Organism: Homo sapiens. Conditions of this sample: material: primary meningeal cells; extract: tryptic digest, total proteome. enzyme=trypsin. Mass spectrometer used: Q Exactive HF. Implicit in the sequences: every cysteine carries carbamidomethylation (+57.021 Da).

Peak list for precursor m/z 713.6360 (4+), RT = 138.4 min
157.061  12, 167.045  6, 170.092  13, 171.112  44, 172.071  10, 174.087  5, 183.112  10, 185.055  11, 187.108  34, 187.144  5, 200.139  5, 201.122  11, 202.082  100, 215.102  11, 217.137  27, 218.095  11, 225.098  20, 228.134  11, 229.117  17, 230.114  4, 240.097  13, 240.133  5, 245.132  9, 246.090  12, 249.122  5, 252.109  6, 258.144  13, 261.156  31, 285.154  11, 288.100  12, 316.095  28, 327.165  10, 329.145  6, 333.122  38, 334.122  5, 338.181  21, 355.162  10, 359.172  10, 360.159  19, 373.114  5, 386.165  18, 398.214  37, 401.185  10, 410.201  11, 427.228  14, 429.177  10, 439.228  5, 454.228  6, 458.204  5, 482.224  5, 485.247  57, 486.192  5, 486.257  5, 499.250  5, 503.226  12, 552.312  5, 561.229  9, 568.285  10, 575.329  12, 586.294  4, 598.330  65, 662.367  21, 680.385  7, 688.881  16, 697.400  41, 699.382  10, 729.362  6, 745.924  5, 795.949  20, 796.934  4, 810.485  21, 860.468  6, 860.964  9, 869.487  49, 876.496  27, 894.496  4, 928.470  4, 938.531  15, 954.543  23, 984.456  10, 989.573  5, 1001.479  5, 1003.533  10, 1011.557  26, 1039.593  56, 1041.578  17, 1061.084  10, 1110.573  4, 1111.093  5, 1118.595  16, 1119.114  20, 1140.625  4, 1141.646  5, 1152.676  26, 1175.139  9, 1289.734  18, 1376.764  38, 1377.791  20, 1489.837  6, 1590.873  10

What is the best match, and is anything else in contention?
GISNMLDVNGLFTLSHITQLVLSHNK
Confidence in the match: almost certain

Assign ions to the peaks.
171.112 is b2; 172.071 is int(NG); 174.087 is int(SN-28); 183.112 is int(IS-18); 187.108 is int(DV-28); 201.122 is int(IS); 202.082 is int(SN); 215.102 is int(DV); 217.137 is int(ML-28); 218.095 is int(NM-28); 225.098 is int(SH); 229.117 is int(LD); 230.114 is int(TQ); 240.133 is b3-18; 245.132 is int(ML); 246.090 is int(NM); 249.122 is int(FT); 252.109 is int(HN); 258.144 is b3; 261.156 is y2; 285.154 is int(NGL); 329.145 is int(DVN); 333.122 is int(SNM); 338.181 is int(LSH); 355.162 is b4-17; 359.172 is int(NML); 360.159 is int(MLD); 386.165 is int(DVNG); 398.214 is y3; 439.228 is int(TLSH); 485.247 is y4; 486.192 is b5-17; 503.226 is b5; 598.330 is y5; 680.385 is y6-17; 688.881 is y12^2+; 697.400 is y6; 699.382 is y25^4+; 795.949 is y14^2+; 810.485 is y7; 860.468 is y15-18^2+; 860.964 is y15-17^2+; 869.487 is y15^2+; 938.531 is y8; 954.543 is y17^2+; 984.456 is b10-17; 1001.479 is b10; 1011.557 is y18^2+; 1039.593 is y9; 1061.084 is y19^2+; 1118.595 is y20^2+; 1152.676 is y10; 1175.139 is y21^2+; 1289.734 is y11; 1376.764 is y12; 1489.837 is y13; 1590.873 is y14